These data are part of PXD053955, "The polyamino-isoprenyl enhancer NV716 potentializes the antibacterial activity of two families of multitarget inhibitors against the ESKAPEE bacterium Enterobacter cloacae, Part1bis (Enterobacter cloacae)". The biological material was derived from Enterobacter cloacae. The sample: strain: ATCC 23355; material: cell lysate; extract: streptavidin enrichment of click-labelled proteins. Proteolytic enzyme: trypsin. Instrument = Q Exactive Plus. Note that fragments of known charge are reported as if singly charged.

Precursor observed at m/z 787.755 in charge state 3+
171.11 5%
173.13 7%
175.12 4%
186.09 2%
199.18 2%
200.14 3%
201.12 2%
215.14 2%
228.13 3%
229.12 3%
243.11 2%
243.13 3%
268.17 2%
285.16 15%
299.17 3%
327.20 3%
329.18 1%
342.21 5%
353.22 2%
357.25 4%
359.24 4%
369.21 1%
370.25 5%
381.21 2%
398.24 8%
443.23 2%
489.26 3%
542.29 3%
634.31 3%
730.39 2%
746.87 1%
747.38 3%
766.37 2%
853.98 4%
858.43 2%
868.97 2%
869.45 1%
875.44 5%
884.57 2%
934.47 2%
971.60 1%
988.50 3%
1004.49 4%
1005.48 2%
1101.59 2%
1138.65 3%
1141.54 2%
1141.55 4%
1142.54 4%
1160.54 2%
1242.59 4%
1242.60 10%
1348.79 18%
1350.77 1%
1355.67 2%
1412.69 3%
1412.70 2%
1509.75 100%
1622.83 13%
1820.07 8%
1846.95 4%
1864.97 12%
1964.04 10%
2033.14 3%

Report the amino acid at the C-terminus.
The residue is arginine (R).

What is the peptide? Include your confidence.
VANLVELLPGITHEQIC[Carbamidomethyl]DAIR (prob. 0.95)

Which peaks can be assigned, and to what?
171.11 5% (b2)
173.13 7% (none)
175.12 4% (y1)
186.09 2% (int(AN))
199.18 2% (none)
200.14 3% (int(NL-CO))
201.12 2% (int(VE-CO))
215.14 2% (int(IT))
228.13 3% (int(NL))
229.12 3% (int(VE))
243.11 2% (none)
243.13 3% (int(EL))
268.17 2% (int(LPG))
285.16 15% (b3)
299.17 3% (int(ANL))
327.20 3% (int(NLV))
329.18 1% (none)
342.21 5% (none)
353.22 2% (none)
357.25 4% (none)
359.24 4% (y3)
369.21 1% (int(PGIT))
370.25 5% (a4)
381.21 2% (b4-NH3)
398.24 8% (b4)
443.23 2% (none)
489.26 3% (none)
542.29 3% (none)
634.31 3% (y5)
730.39 2% (none)
746.87 1% (y13-NH3^2+)
747.38 3% (y6)
766.37 2% (none)
853.98 4% (none)
858.43 2% (none)
868.97 2% (none)
869.45 1% (none)
875.44 5% (y7)
884.57 2% (none)
934.47 2% (none)
971.60 1% (none)
988.50 3% (none)
1004.49 4% (y8)
1005.48 2% (none)
1101.59 2% (none)
1138.65 3% (none)
1141.54 2% (y9)
1141.55 4% (none)
1142.54 4% (none)
1160.54 2% (none)
1242.59 4% (y10)
1242.60 10% (none)
1348.79 18% (none)
1350.77 1% (none)
1355.67 2% (y11)
1412.69 3% (none)
1412.70 2% (y12)
1509.75 100% (y13)
1622.83 13% (y14)
1820.07 8% (none)
1846.95 4% (y16-H2O)
1864.97 12% (y16)
1964.04 10% (y17)
2033.14 3% (none)

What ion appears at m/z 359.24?
For m/z 359.24, the assignment is y3: the last 3 residues (AIR), charge 1+.